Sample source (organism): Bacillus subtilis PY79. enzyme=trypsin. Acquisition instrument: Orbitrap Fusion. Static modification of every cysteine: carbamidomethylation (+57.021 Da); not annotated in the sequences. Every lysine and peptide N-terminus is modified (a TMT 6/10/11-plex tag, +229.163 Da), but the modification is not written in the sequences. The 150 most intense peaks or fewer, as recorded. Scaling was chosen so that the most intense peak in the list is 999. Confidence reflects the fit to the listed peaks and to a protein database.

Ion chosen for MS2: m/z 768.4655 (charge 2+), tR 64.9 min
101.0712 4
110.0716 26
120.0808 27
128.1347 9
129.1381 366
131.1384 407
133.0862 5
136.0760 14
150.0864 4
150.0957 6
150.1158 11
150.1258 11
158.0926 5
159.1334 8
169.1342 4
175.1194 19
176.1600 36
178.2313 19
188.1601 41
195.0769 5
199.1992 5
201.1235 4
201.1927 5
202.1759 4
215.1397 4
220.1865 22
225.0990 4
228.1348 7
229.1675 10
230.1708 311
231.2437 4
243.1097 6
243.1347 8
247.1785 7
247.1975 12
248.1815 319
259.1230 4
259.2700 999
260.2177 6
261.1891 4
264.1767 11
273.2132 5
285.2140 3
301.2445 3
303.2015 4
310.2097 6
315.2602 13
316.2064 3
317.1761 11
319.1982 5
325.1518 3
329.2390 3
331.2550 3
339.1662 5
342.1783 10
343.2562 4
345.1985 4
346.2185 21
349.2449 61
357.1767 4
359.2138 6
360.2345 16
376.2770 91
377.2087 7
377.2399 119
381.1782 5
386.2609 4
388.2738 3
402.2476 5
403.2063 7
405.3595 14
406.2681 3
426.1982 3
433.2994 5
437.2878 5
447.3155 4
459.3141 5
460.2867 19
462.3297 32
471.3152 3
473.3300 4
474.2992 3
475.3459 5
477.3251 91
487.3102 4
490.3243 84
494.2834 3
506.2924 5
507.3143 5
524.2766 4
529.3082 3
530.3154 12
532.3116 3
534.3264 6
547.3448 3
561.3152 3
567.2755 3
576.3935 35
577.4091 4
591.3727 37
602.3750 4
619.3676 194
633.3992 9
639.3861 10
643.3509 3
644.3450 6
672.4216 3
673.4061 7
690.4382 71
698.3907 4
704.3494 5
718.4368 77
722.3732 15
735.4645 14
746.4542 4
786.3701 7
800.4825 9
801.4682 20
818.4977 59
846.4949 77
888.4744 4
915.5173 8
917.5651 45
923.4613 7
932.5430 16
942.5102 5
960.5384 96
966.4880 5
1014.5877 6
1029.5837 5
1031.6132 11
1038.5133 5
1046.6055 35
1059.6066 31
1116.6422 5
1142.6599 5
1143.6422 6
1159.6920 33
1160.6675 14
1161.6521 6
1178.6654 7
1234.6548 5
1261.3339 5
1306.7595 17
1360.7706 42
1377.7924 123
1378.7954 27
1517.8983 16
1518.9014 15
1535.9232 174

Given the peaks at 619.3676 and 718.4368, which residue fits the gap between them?
Delta = 99.0692; match: valine (V) (residue mass 99.0684).

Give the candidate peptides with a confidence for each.
FLEVQNVTK
Confidence in the match: firm

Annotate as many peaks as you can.
y1 +K: 376.2770
y2 +T: 477.3251
y3 +V: 576.3935
y4 +N: 690.4382
y5 +Q: 818.4977
y6 +V: 917.5651
y7 +E: 1046.6055
y8 +L: 1159.6920
b1 +F: 377.2399
b2 +L: 490.3243
b3 +E: 619.3676
b4 +V: 718.4368
b5 +Q: 846.4949
b6 +N: 960.5384
b7 +V: 1059.6066
y2-H2O: 459.3141
y4-H2O: 672.4216
y4-NH3: 673.4061
y5-H2O: 800.4825
y5-NH3: 801.4682
y7-NH3: 1029.5837
a1: 349.2449
a2: 462.3297
a3: 591.3727
a6: 932.5430
a7: 1031.6132
p: 1535.9232
int EVQ-H2O: 339.1662
int VQN: 342.1783
int EVQ: 357.1767
immonium Q: 101.0712
immonium F: 120.0808
whole tag: 230.1708
reporter: 128.1347
reporter: 129.1381
reporter: 131.1384

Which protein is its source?
Ribosome protection protein VmlR (vmlR, P39115), residues 291 to 299.

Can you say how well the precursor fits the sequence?
+2.6 ppm, based on a calculated m/z of 768.4635.